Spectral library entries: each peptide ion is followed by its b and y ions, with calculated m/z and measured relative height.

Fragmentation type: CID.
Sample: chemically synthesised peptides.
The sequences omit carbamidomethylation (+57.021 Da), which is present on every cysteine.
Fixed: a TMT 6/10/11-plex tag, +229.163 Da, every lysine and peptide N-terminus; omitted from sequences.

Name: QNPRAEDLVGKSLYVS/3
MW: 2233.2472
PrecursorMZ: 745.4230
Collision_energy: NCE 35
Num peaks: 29
358.229 5 b1
363.216 6 b4(2+)
398.735 2 b5(2+)
463.256 11 b6(2+)
472.272 18 b2
520.770 100 b7(2+)
568.298 3 y5
569.324 5 b3
577.312 9 b8(2+)
597.868 2 y9(2+)
626.846 14 b9(2+)
655.357 5 b10(2+)
719.903 3 y11(2+)
725.426 3 b4
755.422 2 y12(2+)
833.986 6 b11(2+)
877.502 9 b12(2+)
881.999 11 y14(2+)
925.505 9 b6
934.044 12 b13(2+)
939.020 9 y15(2+)
982.577 11 y7
1015.575 12 b14(2+)
1040.532 32 b7
1081.646 3 y8
1153.616 2 b8
1194.729 28 y9
1252.685 2 b9
1309.706 3 b10

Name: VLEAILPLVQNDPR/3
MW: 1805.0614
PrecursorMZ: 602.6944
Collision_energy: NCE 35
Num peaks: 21
272.172 44 y2
315.154 1 y5(2+)
364.688 2 y6(2+)
387.199 6 y3
442.323 1 b2
469.756 100 y8(2+)
501.242 15 y4
526.298 20 y9(2+)
571.365 7 b3
582.840 4 y10(2+)
629.300 22 y5
642.402 16 b4
728.369 14 y6
739.422 3 y13(2+)
755.486 63 b5
841.453 3 y7
868.570 85 b6
938.505 62 y8
1051.589 2 y9
1078.707 3 b8
1177.776 3 b9

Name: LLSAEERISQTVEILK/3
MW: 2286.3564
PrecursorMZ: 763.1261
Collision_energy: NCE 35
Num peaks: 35
301.726 9 y3(2+)
343.254 22 b1
376.276 52 y1
456.338 18 b2
489.360 44 y2
514.801 19 b7(2+)
543.370 14 b3
571.343 6 b8(2+)
602.444 41 y3
614.407 8 b4
614.859 8 b9(2+)
630.392 1 y9(2+)
678.888 10 b10(2+)
708.443 54 y10(2+)
729.412 28 b11(2+)
731.486 100 y4
743.450 95 b5
772.964 67 y11(2+)
778.946 27 b12(2+)
830.555 20 y5
837.485 4 y12(2+)
843.467 99 b13(2+)
872.493 29 b6
900.009 19 b14(2+)
916.520 46 y14(2+)
931.603 14 y6
956.551 22 b15(2+)
973.062 76 y15(2+)
1028.594 14 b7
1146.693 6 y8
1259.777 5 y9
1457.816 1 b11
1556.885 5 b12
1799.011 4 b14
1912.095 1 b15

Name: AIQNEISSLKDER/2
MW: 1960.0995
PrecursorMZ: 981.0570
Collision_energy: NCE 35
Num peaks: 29
301.207 12 b1
304.162 35 y2
414.291 19 b2
419.188 3 y3
542.350 19 b3
653.364 2 y9(2+)
656.393 15 b4
710.386 2 y10(2+)
771.966 4 b10(2+)
774.415 4 y11(2+)
776.446 10 y4
785.435 49 b5
829.480 34 b11(2+)
830.957 17 y12(2+)
889.530 10 y5
894.001 31 b12(2+)
898.520 26 b6
985.552 5 b7
1063.594 36 y7
1072.584 6 b8
1176.679 31 y8
1185.668 4 b9
1305.721 11 y9
1419.764 19 y10
1542.926 7 b10
1547.823 13 y11
1657.953 100 b11
1660.907 16 y12
1786.995 18 b12